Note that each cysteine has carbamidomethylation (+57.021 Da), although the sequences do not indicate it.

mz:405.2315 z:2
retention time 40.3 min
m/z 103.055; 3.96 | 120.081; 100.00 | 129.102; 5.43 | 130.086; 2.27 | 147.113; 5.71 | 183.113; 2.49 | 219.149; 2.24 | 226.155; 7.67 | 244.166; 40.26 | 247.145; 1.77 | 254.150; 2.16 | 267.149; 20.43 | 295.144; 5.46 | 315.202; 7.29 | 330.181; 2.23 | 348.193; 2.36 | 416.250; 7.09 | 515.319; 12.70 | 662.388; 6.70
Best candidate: FFVTAPK
Confidence in the match: 99%
Also possible: none in contention
Explained intensity: 96% | Bonds covered: 6 of 6 | From protein: Angiotensin-converting enzyme 2 (ACE2, Q9BYF1) | Organism: Homo sapiens | Cleavage: one end was not made by the enzyme | Order not fixed by the main ion series: none
Ion assignments: {"120.08": "imm(F)", "129.10": "y1-18", "130.09": "y1-17", "147.11": "y1", "219.15": "internal FV-28", "226.16": "y2-18", "244.17": "y2", "247.15": "internal FV", "267.15": "a2", "295.14": "b2", "315.20": "y3", "330.18": "internal FVT-18", "348.19": "internal FVT", "416.25": "y4", "515.32": "y5", "662.39": "y6"}

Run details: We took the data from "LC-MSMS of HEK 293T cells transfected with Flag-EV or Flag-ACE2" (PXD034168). Sample from Homo sapiens. Conditions of this sample: strain: HEK293T; material: cell lysate; genotype: Flag-ACE2 overexpression; treatment: bait: Flag-ACE2; extract: anti-FLAG M2 immunoprecipitation, whole gel lane. The digestion used trypsin. Acquisition: HCD on Q Exactive HF.